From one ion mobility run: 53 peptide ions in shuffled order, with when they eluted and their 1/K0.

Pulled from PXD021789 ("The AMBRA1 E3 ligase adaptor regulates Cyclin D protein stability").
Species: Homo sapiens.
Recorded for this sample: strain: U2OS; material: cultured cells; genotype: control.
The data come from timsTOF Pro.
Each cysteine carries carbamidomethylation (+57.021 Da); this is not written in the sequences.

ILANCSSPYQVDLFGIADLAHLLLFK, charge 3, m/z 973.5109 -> 1/K0 1.192, RT 46.8 min
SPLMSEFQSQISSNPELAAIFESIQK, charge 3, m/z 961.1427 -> 1/K0 1.141, RT 40.1 min
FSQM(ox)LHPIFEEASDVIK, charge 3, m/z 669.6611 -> 1/K0 0.895, RT 24.4 min
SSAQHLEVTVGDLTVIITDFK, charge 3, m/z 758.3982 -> 1/K0 1.032, RT 35.5 min
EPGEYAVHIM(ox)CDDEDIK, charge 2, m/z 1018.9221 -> 1/K0 1.172, RT 15.8 min
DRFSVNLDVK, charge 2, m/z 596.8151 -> 1/K0 0.927, RT 17.0 min
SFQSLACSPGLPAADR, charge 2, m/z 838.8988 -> 1/K0 1.081, RT 19.5 min
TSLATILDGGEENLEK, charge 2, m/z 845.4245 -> 1/K0 1.091, RT 24.6 min
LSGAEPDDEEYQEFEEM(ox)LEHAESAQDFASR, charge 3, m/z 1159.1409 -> 1/K0 1.094, RT 28.0 min
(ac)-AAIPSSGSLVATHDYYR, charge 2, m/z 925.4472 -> 1/K0 1.258, RT 21.2 min
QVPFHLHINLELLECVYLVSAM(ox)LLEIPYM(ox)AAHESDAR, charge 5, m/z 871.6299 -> 1/K0 0.989, RT 46.9 min
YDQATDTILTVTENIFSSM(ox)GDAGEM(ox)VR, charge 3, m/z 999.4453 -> 1/K0 1.046, RT 36.5 min
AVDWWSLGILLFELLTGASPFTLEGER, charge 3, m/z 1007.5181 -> 1/K0 1.070, RT 47.3 min
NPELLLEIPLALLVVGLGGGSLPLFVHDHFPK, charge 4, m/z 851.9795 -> 1/K0 1.066, RT 47.1 min
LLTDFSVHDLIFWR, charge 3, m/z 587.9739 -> 1/K0 0.864, RT 34.4 min
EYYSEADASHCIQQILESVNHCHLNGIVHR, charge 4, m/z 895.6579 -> 1/K0 1.067, RT 29.8 min
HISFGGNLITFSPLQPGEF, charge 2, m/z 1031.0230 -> 1/K0 1.209, RT 35.0 min
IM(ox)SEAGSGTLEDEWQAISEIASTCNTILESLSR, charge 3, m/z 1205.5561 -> 1/K0 1.160, RT 43.6 min
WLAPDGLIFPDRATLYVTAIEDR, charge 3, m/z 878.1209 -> 1/K0 1.012, RT 34.7 min
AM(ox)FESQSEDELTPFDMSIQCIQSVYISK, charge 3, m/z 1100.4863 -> 1/K0 1.090, RT 34.4 min
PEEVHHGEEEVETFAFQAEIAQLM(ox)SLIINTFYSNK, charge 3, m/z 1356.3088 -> 1/K0 1.207, RT 46.8 min
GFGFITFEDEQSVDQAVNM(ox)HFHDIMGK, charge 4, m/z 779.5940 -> 1/K0 0.971, RT 32.7 min
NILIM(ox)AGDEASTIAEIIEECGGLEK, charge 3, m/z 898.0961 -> 1/K0 1.071, RT 40.2 min
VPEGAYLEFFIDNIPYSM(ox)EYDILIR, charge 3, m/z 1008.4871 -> 1/K0 1.065, RT 42.7 min
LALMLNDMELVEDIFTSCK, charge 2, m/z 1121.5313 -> 1/K0 1.252, RT 41.8 min
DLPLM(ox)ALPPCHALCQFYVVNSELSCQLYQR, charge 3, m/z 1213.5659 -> 1/K0 1.114, RT 35.2 min
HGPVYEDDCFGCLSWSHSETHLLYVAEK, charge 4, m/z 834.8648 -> 1/K0 1.028, RT 24.3 min
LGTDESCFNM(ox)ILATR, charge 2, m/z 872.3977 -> 1/K0 1.099, RT 22.3 min
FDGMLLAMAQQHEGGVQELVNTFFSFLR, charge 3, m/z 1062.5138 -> 1/K0 1.113, RT 47.0 min
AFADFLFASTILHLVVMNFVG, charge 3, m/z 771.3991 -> 1/K0 1.023, RT 47.3 min
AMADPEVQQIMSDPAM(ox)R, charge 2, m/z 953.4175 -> 1/K0 1.144, RT 20.2 min
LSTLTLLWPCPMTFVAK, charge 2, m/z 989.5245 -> 1/K0 1.194, RT 37.6 min
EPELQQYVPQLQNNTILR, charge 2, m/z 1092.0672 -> 1/K0 1.229, RT 26.9 min
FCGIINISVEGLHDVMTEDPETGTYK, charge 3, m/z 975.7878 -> 1/K0 1.042, RT 31.9 min
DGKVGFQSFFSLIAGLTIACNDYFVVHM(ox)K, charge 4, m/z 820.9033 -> 1/K0 1.045, RT 44.3 min
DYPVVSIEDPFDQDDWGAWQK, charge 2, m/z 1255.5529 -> 1/K0 1.250, RT 33.3 min
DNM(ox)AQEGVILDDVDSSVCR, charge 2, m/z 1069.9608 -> 1/K0 1.202, RT 21.9 min
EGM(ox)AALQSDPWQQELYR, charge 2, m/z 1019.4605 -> 1/K0 1.164, RT 21.8 min
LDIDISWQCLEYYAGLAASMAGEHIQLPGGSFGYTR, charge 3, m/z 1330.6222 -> 1/K0 1.212, RT 45.9 min
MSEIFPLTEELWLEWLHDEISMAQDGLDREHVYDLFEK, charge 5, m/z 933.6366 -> 1/K0 1.094, RT 46.2 min
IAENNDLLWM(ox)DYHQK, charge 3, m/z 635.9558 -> 1/K0 0.905, RT 18.2 min
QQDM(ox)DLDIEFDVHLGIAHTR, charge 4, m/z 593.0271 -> 1/K0 0.861, RT 24.3 min
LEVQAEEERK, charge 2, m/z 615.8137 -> 1/K0 0.930, RT 5.3 min
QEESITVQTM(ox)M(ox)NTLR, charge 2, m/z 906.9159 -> 1/K0 1.086, RT 13.7 min
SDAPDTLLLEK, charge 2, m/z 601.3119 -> 1/K0 0.922, RT 18.1 min
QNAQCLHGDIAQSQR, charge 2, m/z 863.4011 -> 1/K0 1.070, RT 6.9 min
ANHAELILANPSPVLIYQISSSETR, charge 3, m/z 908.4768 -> 1/K0 1.015, RT 29.9 min
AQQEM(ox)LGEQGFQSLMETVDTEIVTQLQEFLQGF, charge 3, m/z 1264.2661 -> 1/K0 1.200, RT 47.3 min
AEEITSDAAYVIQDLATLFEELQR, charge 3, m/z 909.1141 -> 1/K0 1.129, RT 47.1 min
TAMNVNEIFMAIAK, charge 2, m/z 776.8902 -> 1/K0 1.042, RT 32.3 min
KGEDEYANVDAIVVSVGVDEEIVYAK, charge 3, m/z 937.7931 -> 1/K0 1.178, RT 30.8 min
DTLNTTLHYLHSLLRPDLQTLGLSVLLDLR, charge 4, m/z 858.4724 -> 1/K0 0.952, RT 44.5 min
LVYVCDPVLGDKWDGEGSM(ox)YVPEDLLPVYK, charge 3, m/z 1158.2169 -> 1/K0 1.112, RT 32.8 min